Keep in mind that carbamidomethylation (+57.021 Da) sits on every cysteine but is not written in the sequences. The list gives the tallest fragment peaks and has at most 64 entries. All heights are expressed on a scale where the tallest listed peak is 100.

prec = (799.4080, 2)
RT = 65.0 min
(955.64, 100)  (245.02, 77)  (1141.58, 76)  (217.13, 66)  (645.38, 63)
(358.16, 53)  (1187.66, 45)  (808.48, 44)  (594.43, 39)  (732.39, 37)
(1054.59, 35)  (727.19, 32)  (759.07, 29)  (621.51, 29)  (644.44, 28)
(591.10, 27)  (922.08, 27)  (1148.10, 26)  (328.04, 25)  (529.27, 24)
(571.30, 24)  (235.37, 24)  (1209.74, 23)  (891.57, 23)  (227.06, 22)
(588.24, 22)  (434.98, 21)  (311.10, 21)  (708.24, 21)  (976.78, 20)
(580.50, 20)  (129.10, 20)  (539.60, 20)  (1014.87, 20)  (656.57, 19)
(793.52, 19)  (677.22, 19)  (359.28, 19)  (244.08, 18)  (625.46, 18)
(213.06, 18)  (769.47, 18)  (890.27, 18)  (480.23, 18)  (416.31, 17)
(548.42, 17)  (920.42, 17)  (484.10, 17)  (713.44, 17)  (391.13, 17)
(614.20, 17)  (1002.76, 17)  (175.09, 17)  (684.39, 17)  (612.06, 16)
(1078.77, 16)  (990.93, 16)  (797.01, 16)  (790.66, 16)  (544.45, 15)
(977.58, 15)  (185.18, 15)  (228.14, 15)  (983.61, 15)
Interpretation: MILVSVM[Oxidation]YPSGAGTR [firm]
Molecular formula: C69H116N18O21S2
Bonds covered: 9 of 14
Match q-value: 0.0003
Neutral mass: 1596.801 Da
Stretches of unproven order: M1-I2, S10-T14
Labelled peaks:
m/z 175.09: y1
m/z 548.42: y6
m/z 645.38: y7
m/z 808.48: y8
m/z 955.64: y9
m/z 1054.59: y10
m/z 1141.58: y11
m/z 571.30: y11(2+)
m/z 245.02: b2
m/z 358.16: b3
m/z 544.45: b5
m/z 625.46: b6-H2O
m/z 217.13: a2
m/z 790.66: parent-H2O(2+)
m/z 359.28: b3 isotope

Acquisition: Derived from Methylorubrum extorquens PA1. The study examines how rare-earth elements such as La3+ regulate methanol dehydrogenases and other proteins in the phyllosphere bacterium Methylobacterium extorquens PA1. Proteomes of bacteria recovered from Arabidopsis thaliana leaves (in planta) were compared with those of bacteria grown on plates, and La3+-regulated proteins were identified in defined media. The sample: strain: PA1; material: bacterial cells. Protein cleavage by trypsin. MS/MS on Orbitrap Fusion, fragmentation by HCD. Fragments were measured at unit resolution, so match them within 0.5 m/z.